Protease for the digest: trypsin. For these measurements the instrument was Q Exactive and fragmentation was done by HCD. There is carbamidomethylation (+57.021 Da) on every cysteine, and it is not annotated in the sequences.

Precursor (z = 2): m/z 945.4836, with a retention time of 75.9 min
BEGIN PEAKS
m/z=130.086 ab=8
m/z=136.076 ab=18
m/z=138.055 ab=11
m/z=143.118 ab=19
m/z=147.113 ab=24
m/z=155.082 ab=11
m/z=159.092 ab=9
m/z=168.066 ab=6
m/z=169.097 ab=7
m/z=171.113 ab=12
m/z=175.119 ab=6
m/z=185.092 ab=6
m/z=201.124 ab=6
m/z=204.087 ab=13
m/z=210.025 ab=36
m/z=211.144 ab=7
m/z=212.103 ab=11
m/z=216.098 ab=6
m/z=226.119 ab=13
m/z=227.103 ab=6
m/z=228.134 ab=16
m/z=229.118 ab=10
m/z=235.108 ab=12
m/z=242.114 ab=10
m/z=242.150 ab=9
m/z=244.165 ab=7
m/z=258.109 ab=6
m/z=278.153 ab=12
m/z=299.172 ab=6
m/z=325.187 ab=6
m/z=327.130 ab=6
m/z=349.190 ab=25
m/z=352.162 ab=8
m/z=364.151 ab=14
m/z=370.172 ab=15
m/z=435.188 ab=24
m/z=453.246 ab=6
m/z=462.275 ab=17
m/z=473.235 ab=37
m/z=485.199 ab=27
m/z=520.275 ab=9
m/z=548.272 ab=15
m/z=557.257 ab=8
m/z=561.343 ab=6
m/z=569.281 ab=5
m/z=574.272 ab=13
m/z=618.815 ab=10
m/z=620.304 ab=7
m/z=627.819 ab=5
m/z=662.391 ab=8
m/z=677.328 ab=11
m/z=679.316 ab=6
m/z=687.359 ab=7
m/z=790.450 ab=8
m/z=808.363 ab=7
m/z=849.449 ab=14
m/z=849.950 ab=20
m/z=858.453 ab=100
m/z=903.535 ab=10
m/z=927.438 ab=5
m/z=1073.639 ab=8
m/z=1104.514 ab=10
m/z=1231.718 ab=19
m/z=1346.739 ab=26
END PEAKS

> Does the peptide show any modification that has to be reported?
Yes. Reportable: deamidation on N7.

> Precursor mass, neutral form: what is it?
In daltons, 1888.953, from (m/z − 1.00728) × 2.

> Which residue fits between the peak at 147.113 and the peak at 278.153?
Difference 131.040, in line with methionine (M) (residue mass 131.040).

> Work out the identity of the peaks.
130.086 [y1-NH3+]; 147.113 [y1+]; 216.098 [int. GTG]; 242.114 [int. SPG]; 278.153 [y2+]; 349.190 [y3+]; 370.172 [int. PGSQ]; 462.275 [y4+]; 485.199 [int. PGSQN(deam)]; 561.343 [y5+]; 662.391 [y6+]; 790.450 [y7+]; 849.449 [y17-H2O++]; 849.950 [y17-H2O++ isotope]; 858.453 [y17++]; 903.535 [y8+]; 1073.639 [y10+]; 1231.718 [y12+]; 1346.739 [y13+]

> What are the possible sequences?
SSPGSQN(deam)GTGLLQTVIAMK
Est. probability: 0.99